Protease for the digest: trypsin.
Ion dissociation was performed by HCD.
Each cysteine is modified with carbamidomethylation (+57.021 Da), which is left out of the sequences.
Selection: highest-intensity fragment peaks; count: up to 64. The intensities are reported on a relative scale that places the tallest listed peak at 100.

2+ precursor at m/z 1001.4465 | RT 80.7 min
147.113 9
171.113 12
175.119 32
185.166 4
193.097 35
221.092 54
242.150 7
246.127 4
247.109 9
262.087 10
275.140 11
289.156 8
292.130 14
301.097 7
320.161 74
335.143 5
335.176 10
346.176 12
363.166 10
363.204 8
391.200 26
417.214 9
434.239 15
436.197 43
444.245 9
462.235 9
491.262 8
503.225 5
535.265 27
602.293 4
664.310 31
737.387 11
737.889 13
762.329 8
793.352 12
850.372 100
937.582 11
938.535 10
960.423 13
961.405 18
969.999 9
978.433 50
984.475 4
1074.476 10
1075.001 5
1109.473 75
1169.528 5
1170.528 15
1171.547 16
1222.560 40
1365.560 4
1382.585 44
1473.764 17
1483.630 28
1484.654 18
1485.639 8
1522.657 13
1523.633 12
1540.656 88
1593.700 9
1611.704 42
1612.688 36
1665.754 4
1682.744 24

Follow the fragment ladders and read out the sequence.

The 2+ precursor ion, m/z 1001.4465, has neutral mass 2000.878 Da.

y ions in order from the C-terminus, measured from water plus a proton (19.018):
y1 175.119: +156.101 = R
y3 436.197: +261.078 = a gap that may be C(+57.02) + T, or M(+15.99) + N (this step gives no order)
y4 535.265: +99.068 = V
y5 664.310: +129.045 = E
y6 793.352: +129.042 = E
y7 850.372: +57.020 = G
y8 978.433: +128.061 = Q
y9 1109.473: +131.040 = M
y10 1222.560: +113.087 = L/I
y11 1382.585: +160.025 = C(+57.02)
y12 1483.630: +101.045 = T
y13 1540.656: +57.026 = G
y14 1611.704: +71.048 = A
y15 1682.744: +71.040 = A
From the end of the y ladder to the whole peptide (MH+): 319.14 = unidentified residues

The b ions, taken from the N-terminus, build up from a proton (1.007):
b2 221.092: +220.085 = a gap that may be G + Y (this step gives no order)
b3 320.161: +99.069 = V
b4 391.200: +71.039 = A
b5 462.235: +71.035 = A

Partial sequence: [220.085 Da]VAAGTCLMQGEEV[261.078 Da]R. L stands for leucine or isoleucine, which have the same mass.

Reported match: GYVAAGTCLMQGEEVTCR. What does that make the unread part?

220.085 = GY (calculated 220.085)
261.078 = TC[Carbamidomethyl] (calculated 261.078)
Its calculated mass is 2000.875 Da, and the precursor gives 2000.878.

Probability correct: 0.99
Peak annotations:
171.11	int VA
175.12	y1+
193.10	a2+
221.09	b2+
242.15	int VAA
262.09	int TC
320.16	b3+
363.20	a4+
391.20	b4+
434.24	a5+
436.20	y3+
462.24	b5+
535.27	y4+
602.29	b7-H2O+
664.31	y5+
762.33	b8-H2O+
793.35	y6+
850.37	y7+
960.42	y8-H2O+
961.41	y8-NH3+
978.43	y8+
1109.47	y9+
1222.56	y10+
1365.56	y11-NH3+
1382.59	y11+
1483.63	y12+
1522.66	y13-H2O+
1523.63	y13-NH3+
1540.66	y13+
1611.70	y14+
1682.74	y15+